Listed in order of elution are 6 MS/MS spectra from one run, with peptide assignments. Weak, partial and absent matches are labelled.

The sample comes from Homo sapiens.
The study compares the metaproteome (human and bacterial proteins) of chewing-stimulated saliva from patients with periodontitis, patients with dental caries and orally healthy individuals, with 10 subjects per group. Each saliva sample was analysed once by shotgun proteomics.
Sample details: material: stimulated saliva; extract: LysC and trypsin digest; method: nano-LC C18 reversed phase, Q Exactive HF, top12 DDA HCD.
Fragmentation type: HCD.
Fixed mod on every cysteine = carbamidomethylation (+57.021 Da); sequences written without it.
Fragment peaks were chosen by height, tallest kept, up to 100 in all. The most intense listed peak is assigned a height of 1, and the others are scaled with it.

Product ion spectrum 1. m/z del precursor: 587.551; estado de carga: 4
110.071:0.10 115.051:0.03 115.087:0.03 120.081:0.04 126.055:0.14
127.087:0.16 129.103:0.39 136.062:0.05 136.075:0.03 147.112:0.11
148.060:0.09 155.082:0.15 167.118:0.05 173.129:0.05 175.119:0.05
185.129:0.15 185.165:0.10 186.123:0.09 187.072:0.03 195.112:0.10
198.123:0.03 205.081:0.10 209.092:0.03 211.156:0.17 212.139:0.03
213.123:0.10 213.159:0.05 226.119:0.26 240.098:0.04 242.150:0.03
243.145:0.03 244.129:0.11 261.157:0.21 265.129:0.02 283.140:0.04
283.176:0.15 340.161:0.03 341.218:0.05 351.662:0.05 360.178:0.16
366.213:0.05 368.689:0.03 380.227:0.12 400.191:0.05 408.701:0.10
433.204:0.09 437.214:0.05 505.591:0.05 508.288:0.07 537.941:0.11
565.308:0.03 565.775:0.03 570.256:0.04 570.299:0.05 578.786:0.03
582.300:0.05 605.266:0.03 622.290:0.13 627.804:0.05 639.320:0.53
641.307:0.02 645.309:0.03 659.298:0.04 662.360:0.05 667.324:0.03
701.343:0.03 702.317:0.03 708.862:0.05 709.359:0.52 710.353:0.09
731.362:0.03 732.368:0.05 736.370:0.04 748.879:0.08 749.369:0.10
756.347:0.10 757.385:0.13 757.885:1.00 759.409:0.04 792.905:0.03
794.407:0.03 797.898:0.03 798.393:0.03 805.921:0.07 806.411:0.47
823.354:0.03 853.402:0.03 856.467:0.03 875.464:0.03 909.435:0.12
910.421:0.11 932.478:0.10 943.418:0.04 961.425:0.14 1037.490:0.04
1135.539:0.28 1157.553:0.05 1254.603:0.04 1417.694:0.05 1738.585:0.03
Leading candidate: GGNKPQGPPPPGKPQGPPPQ[Deamidated]GDNK
Probability: 0.99
Monoisotopic mass: 2346.1717 Da
Bond coverage: 14 of 23
Protein: Basic salivary proline-rich protein 2 (PRB2, P02812)
Order taken from the database: N3-Q6, P11-K13, P14-Q15, P19-Q20, G21-D22
Fragment assignments: 147.112 (y1+) | 261.157 (y2+) | 433.204 (y4+) | 659.298 (y6+) | 756.347 (y7+) | 853.402 (y8+) | 910.421 (y9+) | 1135.539 (y11+) | 1417.694 (y14+) | 709.359 (y14++) | 757.885 (y15++) | 505.591 (y15+++) | 806.411 (y16++) | 537.941 (y16+++) | 570.299 (y17+++) | 115.051 (b2+) | 582.300 (b6+) | 639.320 (b7+) | 736.370 (b8+) | 368.689 (b8++) | 129.103 (y1-H2O+) | 243.145 (y2-H2O+) | 244.129 (y2-NH3+) | 748.879 (y15-H2O++) | 749.369 (y15-NH3++) | 797.898 (y16-NH3++) | 340.161 (b4-NH3+) | 437.214 (b5-NH3+) | 283.140 (b6-NH3++) | 622.290 (b7-NH3+) | 360.178 (b8-NH3++) | 408.701 (b9-NH3++) | 127.087 (int(GP-CO)) | 155.082 (int(GP)) | 167.118 (int(PP-CO)) | 186.123 (int(GK)) | 187.072 (int(Q[Deamidated]G)) | 195.112 (int(PP)) | 198.123 (int(PQ-CO)) | 226.119 (int(PQ)) | 283.176 (int(PGK)) | 380.227 (int(PPGK)) | 508.288 (int(PGKPQ)) | 565.308 (int(PGKPQG)) | 798.393 (y16-NH3++ isotope)

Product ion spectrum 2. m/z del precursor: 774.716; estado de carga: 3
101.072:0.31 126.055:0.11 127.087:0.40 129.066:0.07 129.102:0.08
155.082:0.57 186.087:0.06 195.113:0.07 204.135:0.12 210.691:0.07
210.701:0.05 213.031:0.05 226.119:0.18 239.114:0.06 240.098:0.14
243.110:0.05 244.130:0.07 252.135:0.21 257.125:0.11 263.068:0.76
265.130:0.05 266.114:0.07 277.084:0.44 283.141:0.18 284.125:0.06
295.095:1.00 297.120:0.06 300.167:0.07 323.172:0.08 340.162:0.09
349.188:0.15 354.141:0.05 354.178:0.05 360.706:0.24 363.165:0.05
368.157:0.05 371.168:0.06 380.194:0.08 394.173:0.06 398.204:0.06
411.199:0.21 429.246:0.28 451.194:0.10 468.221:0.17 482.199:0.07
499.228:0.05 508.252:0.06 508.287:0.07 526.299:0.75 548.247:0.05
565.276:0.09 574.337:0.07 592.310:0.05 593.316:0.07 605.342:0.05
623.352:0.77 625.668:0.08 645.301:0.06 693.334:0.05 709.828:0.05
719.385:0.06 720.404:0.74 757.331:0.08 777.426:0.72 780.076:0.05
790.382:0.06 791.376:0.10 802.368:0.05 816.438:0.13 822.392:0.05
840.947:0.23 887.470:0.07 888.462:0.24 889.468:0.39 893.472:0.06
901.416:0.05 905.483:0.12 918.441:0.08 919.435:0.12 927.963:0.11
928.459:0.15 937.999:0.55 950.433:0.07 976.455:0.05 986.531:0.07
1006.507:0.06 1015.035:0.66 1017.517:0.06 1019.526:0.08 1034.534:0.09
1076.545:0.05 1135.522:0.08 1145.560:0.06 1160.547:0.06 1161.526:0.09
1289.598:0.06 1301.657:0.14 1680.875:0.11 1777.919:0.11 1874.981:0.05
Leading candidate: GPQQGPPQQGGQQQ[Deamidated]QGPPPPQGK
Probability: 0.80
Close rivals: GPQQGPPQQGGQQ[Deamidated]QQGPPPPQGK (0.10)
Protein: Salivary acidic proline-rich phosphoprotein 1/2 (PRH1, P02810)
Fragment assignments, assuming the first: 204.135 (y2+) | 429.246 (y4+) | 526.299 (y5+) | 623.352 (y6+) | 720.404 (y7+) | 360.706 (y7++) | 777.426 (y8+) | 905.483 (y9+) | 1034.534 (y10+) | 927.963 (y18++) | 155.082 (b2+) | 283.141 (b3+) | 411.199 (b4+) | 468.221 (b5+) | 565.276 (b6+) | 790.382 (b8+) | 918.441 (b9+) | 1160.547 (b12+) | 129.102 (y1-H2O+) | 888.462 (y9-NH3+) | 1145.560 (y11-NH3+) | 822.392 (y16-NH3++) | 265.130 (b3-H2O+) | 266.114 (b3-NH3+) | 394.173 (b4-NH3+) | 451.194 (b5-NH3+) | 548.247 (b6-NH3+) | 645.301 (b7-NH3+) | 901.416 (b9-NH3+) | 127.087 (a2+) | 186.087 (int(QG)) | 195.113 (int(PP)) | 226.119 (int(PQ)) | 243.110 (int(QGG)) | 252.135 (int(GPP)) | 257.125 (int(QQ)) | 323.172 (int(PPQ)) | 349.188 (int(GPPP)) | 354.178 (int(PQQ)) | 371.168 (int(QQGG)) | 380.194 (int(QGPP)) | 508.252 (int(PQQGP)) | 101.072 (imm(Q)) | 928.459 (y18++ isotope)

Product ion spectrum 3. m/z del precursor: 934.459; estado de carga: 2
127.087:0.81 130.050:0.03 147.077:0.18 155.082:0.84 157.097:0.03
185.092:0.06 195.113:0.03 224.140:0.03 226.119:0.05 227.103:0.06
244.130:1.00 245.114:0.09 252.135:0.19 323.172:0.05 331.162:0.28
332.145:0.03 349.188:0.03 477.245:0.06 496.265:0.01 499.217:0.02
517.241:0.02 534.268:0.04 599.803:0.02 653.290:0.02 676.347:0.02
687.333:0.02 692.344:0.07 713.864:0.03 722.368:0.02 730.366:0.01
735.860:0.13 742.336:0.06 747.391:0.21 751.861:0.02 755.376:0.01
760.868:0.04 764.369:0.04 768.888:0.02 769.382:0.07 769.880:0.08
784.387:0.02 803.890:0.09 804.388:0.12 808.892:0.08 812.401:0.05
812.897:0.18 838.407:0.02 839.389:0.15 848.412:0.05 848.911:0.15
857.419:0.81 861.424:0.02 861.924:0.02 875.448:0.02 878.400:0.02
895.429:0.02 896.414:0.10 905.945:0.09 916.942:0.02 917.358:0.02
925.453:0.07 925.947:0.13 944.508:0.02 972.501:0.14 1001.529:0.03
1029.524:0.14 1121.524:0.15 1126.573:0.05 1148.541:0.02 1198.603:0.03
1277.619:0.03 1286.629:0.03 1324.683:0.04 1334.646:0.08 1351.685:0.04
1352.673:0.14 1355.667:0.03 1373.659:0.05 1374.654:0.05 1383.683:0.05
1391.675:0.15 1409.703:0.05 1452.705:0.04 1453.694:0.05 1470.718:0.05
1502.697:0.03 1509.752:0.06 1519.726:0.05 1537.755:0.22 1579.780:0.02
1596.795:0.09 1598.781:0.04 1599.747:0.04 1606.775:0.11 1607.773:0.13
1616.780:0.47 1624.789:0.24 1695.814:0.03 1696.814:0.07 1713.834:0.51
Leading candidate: GPPPQGGRPQGPPQ[Deamidated]GQSPQ
Probability: 0.90
Close rivals: GPPPQGGRPQGPPQGQ[Deamidated]SPQ (0.10)
Monoisotopic mass: 1866.8973 Da
Bond coverage: 16 of 18
Protein: Salivary acidic proline-rich phosphoprotein 1/2 (PRH1, P02810)
Order taken from the database: P9-Q10, P13-Q14
Fragment assignments, assuming the first: 147.077 (y1+) | 244.130 (y2+) | 331.162 (y3+) | 742.336 (y7+) | 839.389 (y8+) | 896.414 (y9+) | 1121.524 (y11+) | 1277.619 (y12+) | 1334.646 (y13+) | 1391.675 (y14+) | 1519.726 (y15+) | 1616.780 (y16+) | 808.892 (y16++) | 1713.834 (y17+) | 857.419 (y17++) | 905.945 (y18++) | 155.082 (b2+) | 252.135 (b3+) | 349.188 (b4+) | 477.245 (b5+) | 534.268 (b6+) | 747.391 (b8+) | 972.501 (b10+) | 1029.524 (b11+) | 1126.573 (b12+) | 1352.673 (b14+) | 1409.703 (b15+) | 1537.755 (b16+) | 769.382 (b16++) | 1624.789 (b17+) | 812.897 (b17++) | 861.424 (b18++) | 130.050 (y1-NH3+) | 226.119 (y2-H2O+) | 227.103 (y2-NH3+) | 499.217 (y5-NH3+) | 878.400 (y9-H2O+) | 1373.659 (y14-H2O+) | 1374.654 (y14-NH3+) | 687.333 (y14-H2O++) | 1502.697 (y15-NH3+) | 751.861 (y15-NH3++) | 1598.781 (y16-H2O+) | 1599.747 (y16-NH3+) | 1695.814 (y17-H2O+) | 1696.814 (y17-NH3+) | 848.412 (y17-H2O++) | 848.911 (y17-NH3++) | 517.241 (b6-NH3+) | 730.366 (b8-NH3+) | 760.868 (b16-NH3++) | 1606.775 (b17-H2O+) | 1607.773 (b17-NH3+) | 803.890 (b17-H2O++) | 804.388 (b17-NH3++) | 127.087 (a2+) | 224.140 (a3+) | 944.508 (a10+) | 1001.529 (a11+) | 1324.683 (a14+) | 1509.752 (a16+) | 1596.795 (a17+) | 925.453 (p-H2O++) | 925.947 (p-NH3++) | 157.097 (int(SP-CO)) | 185.092 (int(SP)) | 195.113 (int(PP)) | 323.172 (int(PPQ)) | 496.265 (int(PQGGR)) | 769.880 (b16++ isotope) | 861.924 (b18++ isotope)

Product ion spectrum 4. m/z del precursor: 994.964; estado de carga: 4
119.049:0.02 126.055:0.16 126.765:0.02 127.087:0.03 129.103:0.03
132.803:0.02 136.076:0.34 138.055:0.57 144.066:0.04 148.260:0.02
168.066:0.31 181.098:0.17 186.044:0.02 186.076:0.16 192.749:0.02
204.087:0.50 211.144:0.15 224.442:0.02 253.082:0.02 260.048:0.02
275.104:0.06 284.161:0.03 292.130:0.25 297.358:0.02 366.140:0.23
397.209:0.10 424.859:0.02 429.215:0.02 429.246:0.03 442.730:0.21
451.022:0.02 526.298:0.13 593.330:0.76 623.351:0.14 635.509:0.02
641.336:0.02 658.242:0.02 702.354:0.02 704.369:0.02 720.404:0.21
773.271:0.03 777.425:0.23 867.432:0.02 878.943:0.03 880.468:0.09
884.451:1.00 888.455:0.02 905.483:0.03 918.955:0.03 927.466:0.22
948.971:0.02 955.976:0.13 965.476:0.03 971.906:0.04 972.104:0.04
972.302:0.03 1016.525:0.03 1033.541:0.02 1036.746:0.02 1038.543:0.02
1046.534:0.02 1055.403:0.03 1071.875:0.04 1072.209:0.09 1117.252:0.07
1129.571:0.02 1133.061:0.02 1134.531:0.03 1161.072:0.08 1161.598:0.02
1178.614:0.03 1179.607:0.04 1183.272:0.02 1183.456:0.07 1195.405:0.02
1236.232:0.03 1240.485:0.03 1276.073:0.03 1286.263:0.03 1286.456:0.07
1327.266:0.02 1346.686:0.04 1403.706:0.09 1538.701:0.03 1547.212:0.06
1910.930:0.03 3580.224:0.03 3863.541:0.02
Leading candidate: LGGQQSQPSAGDGNQDDGPQQGPPQQGGQQQQGPPPPQGK via the M+1 peak
Probability: 0.85
Monoisotopic mass: 3974.8128 Da
Bond coverage: 15 of 39
Order taken from the database: L1-S9, A10-D17, G18-Q21, P24-Q26, G28-Q29, P37-K40
Fragment assignments: 429.246 (y4+) | 526.298 (y5+) | 623.351 (y6+) | 720.404 (y7+) | 777.425 (y8+) | 905.483 (y9+) | 1033.541 (y10+) | 1161.598 (y11+) | 1346.686 (y13+) | 1403.706 (y14+) | 702.354 (y14++) | 878.943 (y17++) | 927.466 (y18++) | 1910.930 (y19+) | 955.976 (y19++) | 1161.072 (y23++) | 1547.212 (y31++) | 129.103 (y1-H2O+) | 888.455 (y9-NH3+) | 918.955 (y18-NH3++) | 1538.701 (y31-NH3++)

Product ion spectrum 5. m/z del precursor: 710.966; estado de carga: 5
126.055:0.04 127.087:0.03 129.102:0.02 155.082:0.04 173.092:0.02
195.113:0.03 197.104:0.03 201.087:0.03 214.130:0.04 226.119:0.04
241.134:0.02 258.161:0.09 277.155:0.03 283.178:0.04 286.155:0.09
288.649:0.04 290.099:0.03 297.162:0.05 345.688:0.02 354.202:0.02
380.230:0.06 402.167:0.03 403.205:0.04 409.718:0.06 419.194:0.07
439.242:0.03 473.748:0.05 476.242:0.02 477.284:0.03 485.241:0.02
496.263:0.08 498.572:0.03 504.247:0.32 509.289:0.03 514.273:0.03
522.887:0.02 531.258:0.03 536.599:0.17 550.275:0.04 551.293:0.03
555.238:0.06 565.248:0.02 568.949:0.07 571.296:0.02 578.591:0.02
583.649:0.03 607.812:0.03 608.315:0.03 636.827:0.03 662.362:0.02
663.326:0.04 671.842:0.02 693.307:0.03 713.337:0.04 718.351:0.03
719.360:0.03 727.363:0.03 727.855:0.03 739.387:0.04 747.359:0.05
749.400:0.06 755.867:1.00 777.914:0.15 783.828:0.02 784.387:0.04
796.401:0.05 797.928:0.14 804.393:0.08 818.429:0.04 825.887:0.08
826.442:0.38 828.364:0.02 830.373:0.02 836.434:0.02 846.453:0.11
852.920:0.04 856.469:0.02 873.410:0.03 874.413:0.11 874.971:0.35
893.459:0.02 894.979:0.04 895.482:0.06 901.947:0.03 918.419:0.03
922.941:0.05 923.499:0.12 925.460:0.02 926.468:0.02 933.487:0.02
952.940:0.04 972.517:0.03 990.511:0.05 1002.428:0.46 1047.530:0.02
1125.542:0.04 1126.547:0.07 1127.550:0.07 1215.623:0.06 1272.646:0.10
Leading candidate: GRPQGPPQQGGHQQGPPPPPPGKPQGPPPQGGRPQG via the M+1 peak
Probability: 0.90
Monoisotopic mass: 3548.7886 Da
Bond coverage: 22 of 35
Protein: Salivary acidic proline-rich phosphoprotein 1/2 (PRH1, P02810)
Order taken from the database: G1-R2, P3-Q4, G10-Q13, P21-K23, P24-Q25, P29-Q30, G32-G36
Fragment assignments: 514.273 (y5+) | 571.296 (y6+) | 796.401 (y8+) | 893.459 (y9+) | 990.511 (y10+) | 1047.530 (y11+) | 1272.646 (y13+) | 636.827 (y13++) | 777.914 (y16++) | 826.442 (y17++) | 551.293 (y17+++) | 874.971 (y18++) | 583.649 (y18+++) | 923.499 (y19++) | 214.130 (b2+) | 439.242 (b4+) | 496.263 (b5+) | 297.162 (b6++) | 345.688 (b7++) | 818.429 (b8+) | 409.718 (b8++) | 473.748 (b9++) | 663.326 (b13++) | 727.363 (b14++) | 485.241 (b14+++) | 755.867 (b15++) | 504.247 (b15+++) | 804.393 (b16++) | 536.599 (b16+++) | 852.920 (b17++) | 568.949 (b17+++) | 197.104 (b2-NH3+) | 288.649 (b6-NH3++) | 718.351 (b14-H2O++) | 747.359 (b15-NH3++) | 127.087 (int(GP-CO)) | 155.082 (int(GP)) | 195.113 (int(PP)) | 226.119 (int(PQ)) | 283.178 (int(PGK)) | 380.230 (int(PPGK)) | 477.284 (int(PPPGK))

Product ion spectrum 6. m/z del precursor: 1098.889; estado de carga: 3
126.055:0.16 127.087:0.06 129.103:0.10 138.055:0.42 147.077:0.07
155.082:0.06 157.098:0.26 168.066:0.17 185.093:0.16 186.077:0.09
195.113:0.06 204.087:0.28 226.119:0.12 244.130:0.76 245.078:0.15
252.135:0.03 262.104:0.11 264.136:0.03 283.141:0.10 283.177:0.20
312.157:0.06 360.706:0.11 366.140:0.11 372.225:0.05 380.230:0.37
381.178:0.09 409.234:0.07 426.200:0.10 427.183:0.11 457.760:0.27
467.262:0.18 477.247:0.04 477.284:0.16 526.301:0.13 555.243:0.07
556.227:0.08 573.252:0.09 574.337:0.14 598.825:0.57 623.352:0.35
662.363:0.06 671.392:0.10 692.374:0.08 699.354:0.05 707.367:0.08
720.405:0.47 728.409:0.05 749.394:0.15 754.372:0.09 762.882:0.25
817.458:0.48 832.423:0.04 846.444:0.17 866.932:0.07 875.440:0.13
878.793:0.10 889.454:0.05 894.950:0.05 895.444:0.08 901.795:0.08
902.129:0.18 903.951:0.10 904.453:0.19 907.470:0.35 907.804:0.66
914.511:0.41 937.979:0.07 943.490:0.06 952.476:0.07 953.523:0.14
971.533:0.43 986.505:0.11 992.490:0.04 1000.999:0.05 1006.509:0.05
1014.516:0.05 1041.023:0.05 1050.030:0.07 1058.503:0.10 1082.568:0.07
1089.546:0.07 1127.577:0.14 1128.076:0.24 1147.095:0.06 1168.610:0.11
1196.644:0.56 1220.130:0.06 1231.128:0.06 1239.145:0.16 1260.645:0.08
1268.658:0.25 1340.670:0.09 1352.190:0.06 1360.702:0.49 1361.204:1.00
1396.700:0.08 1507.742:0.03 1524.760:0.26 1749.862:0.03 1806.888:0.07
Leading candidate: SRSSRSPPGKPQGPPPQGGNQPQGPPPPPGKPQ via the M+1 peak
Probability: 0.80
Close rivals: SRSSRSPPGKPQ[Deamidated]GPPPQGGNQPQGPPPPPGKPQ (0.10)
Protein: Basic salivary proline-rich protein 2 (PRB2, P02812)
Fragment assignments, assuming the first: 147.077 (y1+) | 244.130 (y2+) | 372.225 (y3+) | 526.301 (y5+) | 623.352 (y6+) | 720.405 (y7+) | 360.706 (y7++) | 817.458 (y8+) | 409.234 (y8++) | 914.511 (y9+) | 457.760 (y9++) | 971.533 (y10+) | 1196.644 (y12+) | 598.825 (y12++) | 889.454 (y18++) | 937.979 (y19++) | 986.505 (y20++) | 1127.577 (y23++) | 1220.130 (y25++) | 1268.658 (y26++) | 1360.702 (y28++) | 226.119 (y2-H2O+) | 1082.568 (y11-NH3+) | 1006.509 (y21-NH3++) | 1352.190 (y28-NH3++) | 895.444 (b9-NH3+) | 1041.023 (b21-NH3++) | 1089.546 (b22-NH3++) | 252.135 (int(PPG)) | 283.141 (int(PQG)) | 283.177 (int(PGK)) | 380.230 (int(PPGK)) | 477.247 (int(PQGPP)) | 477.284 (int(PPGKP)) | 574.337 (int(PPPPGK)) | 1128.076 (y23++ isotope) | 1361.204 (y28++ isotope)